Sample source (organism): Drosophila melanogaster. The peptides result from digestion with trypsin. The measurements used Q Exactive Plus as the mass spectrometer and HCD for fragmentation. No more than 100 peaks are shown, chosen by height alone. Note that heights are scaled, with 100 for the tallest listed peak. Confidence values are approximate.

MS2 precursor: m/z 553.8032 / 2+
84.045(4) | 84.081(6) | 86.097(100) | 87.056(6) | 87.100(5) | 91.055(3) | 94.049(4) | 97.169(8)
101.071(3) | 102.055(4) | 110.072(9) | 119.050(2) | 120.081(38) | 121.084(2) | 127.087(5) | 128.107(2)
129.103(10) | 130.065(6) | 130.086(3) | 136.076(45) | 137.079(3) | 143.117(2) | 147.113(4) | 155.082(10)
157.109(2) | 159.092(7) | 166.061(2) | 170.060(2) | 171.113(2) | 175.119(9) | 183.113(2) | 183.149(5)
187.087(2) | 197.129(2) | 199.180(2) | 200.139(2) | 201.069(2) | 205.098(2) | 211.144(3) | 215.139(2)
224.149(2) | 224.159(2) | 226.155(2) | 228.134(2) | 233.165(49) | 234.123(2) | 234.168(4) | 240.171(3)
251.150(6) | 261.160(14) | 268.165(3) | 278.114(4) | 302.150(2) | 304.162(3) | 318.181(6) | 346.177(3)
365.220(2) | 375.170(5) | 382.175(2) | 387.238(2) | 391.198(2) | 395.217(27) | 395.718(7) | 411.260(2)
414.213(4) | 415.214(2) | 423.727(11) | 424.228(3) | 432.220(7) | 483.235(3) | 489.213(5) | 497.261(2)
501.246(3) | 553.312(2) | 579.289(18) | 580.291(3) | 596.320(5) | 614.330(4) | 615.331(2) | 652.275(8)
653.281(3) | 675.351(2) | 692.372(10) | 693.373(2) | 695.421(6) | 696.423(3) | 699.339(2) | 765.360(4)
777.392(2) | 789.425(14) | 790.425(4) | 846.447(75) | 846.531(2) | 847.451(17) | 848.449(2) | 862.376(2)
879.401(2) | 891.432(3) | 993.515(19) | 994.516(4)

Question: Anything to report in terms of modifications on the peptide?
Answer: No, none to report.

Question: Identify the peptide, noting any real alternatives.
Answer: IFGPLFQER, 0.99

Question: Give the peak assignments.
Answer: 175.12 y1 +R, 304.16 y2 +E, 432.22 y3 +Q, 579.29 y4 +F, 692.37 y5 +L, 789.43 y6 +P, 395.22 y6^2+, 846.45 y7 +G, 423.73 y7^2+, 993.52 y8 +F, 497.26 y8^2+, 261.16 b2 +IF, 318.18 b3 +G, 157.11 y1-H2O, 414.21 y3-H2O, 675.35 y5-NH3, 233.17 a2, 127.09 int GP-CO, 155.08 int GP, 183.15 int PL-CO, 205.10 int FG, 211.14 int PL, 268.17 int GPL, 302.15 int FGP, 84.05 imm. E-H2O, 86.10 imm. L/I, 101.07 imm. Q, 102.06 imm. E, 120.08 imm. F, 87.10 imm. L/I 13C, 121.08 imm. F 13C, 234.17 a2 13C, 395.72 y6^2+ 13C, 415.21 y3-H2O 13C, 424.23 y7^2+ 13C, 580.29 y4 13C, 693.37 y5 13C, 790.43 y6 13C, 847.45 y7 13C, 848.45 y7 13C2, 994.52 y8 13C

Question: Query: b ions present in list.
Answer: b2 and b3.

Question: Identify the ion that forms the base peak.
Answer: The peak at m/z 86.097 is assigned to imm. L/I, which represents the immonium ion of leucine or isoleucine.

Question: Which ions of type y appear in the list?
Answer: y1, y2, y3, y4, y5, y6, y7 and y8.